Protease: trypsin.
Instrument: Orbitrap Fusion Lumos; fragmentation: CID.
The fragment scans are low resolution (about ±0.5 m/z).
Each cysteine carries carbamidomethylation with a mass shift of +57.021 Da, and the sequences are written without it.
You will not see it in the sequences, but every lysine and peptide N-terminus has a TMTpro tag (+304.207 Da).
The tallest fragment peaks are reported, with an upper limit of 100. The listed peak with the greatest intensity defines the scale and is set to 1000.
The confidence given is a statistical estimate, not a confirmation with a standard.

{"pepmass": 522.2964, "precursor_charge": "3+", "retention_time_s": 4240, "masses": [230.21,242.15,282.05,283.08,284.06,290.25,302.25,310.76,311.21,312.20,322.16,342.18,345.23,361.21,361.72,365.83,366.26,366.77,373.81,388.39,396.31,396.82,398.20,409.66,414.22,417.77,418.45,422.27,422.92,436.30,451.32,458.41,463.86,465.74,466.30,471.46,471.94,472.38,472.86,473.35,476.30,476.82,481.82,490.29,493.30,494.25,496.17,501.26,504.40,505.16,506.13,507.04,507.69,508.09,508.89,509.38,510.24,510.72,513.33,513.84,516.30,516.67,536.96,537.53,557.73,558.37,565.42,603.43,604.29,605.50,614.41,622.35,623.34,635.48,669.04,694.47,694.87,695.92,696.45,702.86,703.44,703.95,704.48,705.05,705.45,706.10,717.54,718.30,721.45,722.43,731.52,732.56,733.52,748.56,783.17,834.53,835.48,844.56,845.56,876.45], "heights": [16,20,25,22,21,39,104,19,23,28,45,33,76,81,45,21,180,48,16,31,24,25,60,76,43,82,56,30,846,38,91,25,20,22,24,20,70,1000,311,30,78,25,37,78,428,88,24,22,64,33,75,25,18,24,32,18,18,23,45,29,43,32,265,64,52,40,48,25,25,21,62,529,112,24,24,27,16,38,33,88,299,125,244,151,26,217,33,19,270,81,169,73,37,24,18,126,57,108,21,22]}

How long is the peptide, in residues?
Its length is 11 residues.

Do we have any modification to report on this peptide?
None to report.

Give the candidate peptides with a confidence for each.
1. GQLQLVEGNFR: very strong

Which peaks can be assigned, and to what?
472.38,b6(2+)
422.92,b5(2+)
622.35,y5
493.30,y4
703.44,a4 or y6-18
721.45,y6
536.96,b7(2+)
366.26,b4(2+)
731.52,b4
834.53,y7
623.34,y5 isotope
844.56,b5
302.25,b3(2+)
494.25,y4 isotope
417.77,y7(2+)
361.21,y6(2+)
722.43,y6 isotope
490.29,b2
732.56,b4 isotope
835.48,y7 isotope
322.16,y2
436.30,y3
603.43,b3
845.56,b5 isotope

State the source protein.
Laminin subunit alpha-5 (LAMA5, O15230), residues 1760 to 1770.